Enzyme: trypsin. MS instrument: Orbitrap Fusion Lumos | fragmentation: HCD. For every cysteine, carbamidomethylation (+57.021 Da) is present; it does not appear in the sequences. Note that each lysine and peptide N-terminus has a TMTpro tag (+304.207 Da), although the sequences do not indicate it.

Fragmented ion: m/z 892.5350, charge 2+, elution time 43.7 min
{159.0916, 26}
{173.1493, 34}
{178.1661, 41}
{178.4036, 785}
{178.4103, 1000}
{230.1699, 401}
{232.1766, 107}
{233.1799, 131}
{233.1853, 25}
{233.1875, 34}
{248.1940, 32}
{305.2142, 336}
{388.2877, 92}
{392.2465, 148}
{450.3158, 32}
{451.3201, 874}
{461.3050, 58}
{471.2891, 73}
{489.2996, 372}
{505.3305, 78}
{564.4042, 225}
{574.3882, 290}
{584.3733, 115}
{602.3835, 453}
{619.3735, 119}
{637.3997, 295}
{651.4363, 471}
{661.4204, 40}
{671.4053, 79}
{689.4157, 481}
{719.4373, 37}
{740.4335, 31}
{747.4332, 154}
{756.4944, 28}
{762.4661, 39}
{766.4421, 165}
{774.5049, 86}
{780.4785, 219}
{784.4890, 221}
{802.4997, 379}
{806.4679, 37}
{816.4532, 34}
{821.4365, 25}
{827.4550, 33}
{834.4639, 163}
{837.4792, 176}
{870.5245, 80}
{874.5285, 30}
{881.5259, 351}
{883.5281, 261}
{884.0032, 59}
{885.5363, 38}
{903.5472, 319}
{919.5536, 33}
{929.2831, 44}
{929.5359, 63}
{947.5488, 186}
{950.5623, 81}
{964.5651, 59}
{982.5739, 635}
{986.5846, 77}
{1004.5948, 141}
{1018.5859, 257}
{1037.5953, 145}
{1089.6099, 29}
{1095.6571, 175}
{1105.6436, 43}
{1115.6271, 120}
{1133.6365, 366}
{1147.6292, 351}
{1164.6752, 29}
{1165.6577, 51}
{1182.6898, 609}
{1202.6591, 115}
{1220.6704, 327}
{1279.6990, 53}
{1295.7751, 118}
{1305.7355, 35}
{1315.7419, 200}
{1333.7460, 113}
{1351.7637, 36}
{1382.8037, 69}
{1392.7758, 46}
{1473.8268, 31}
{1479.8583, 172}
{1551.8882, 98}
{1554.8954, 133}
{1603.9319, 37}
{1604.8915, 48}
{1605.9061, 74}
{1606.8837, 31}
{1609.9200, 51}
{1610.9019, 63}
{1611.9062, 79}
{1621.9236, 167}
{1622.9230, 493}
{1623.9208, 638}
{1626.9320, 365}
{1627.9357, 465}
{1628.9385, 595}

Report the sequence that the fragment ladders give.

The precursor, m/z 892.5350 with charge state 2+, has neutral mass 1783.055 Da.

The y series goes from the C-terminus, and its starting value is water plus a proton (19.018):
y1 451.3201: +432.3023 = K(+304.21)
y2 564.4042: +113.0841 = L/I
y3 651.4363: +87.0321 = S
y4 780.4785: +129.0422 = E
y5 881.5259: +101.0474 = T
y6 982.5739: +101.0480 = T
y7 1095.6571: +113.0832 = L/I
y8 1182.6898: +87.0327 = S
y9 1295.7751: +113.0853 = L/I
y10 1382.8037: +87.0286 = S
Taking the last y ion from MH+ leaves 401.26 = P with the terminal +304.21

For the b series, read from the N-terminus and start from a proton (1.007):
b2 489.2996: +488.2923 = a gap, perhaps P + S, after taking off the terminal +304.21
b3 602.3835: +113.0839 = L/I
b4 689.4157: +87.0322 = S
b5 802.4997: +113.0840 = L/I
b6 903.5472: +101.0475 = T
b7 1004.5948: +101.0476 = T
b8 1133.6365: +129.0417 = E
b9 1220.6704: +87.0339 = S
b10 1333.7460: +113.0756 = L/I
What remains between the final b ion and the whole peptide (MH+, less water)? 432.31 = K(+304.21)

We match the spectrum to PSISITTESLK, calculated mass 1783.059 Da. The steps do not tell L from I, so the letters chosen there are not shown by the ladders.

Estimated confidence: secure
Matched peaks: 305.2142: whole tag; 451.3201: y1; 461.3050: a2; 471.2891: b2-H2O; 489.2996: b2; 564.4042: y2; 574.3882: a3; 584.3733: b3-H2O; 602.3835: b3; 651.4363: y3; 661.4204: a4; 671.4053: b4-H2O; 689.4157: b4; 762.4661: y4-H2O; 774.5049: a5; 780.4785: y4; 784.4890: b5-H2O; 802.4997: b5; 881.5259: y5; 883.5281: precursor-H2O++; 885.5363: b6-H2O; 903.5472: b6; 964.5651: y6-H2O; 982.5739: y6; 986.5846: b7-H2O; 1004.5948: b7; 1095.6571: y7; 1105.6436: a8; 1115.6271: b8-H2O; 1133.6365: b8; 1164.6752: y8-H2O; 1165.6577: y8-NH3; 1182.6898: y8; 1202.6591: b9-H2O; 1220.6704: b9; 1295.7751: y9; 1315.7419: b10-H2O; 1333.7460: b10; 1382.8037: y10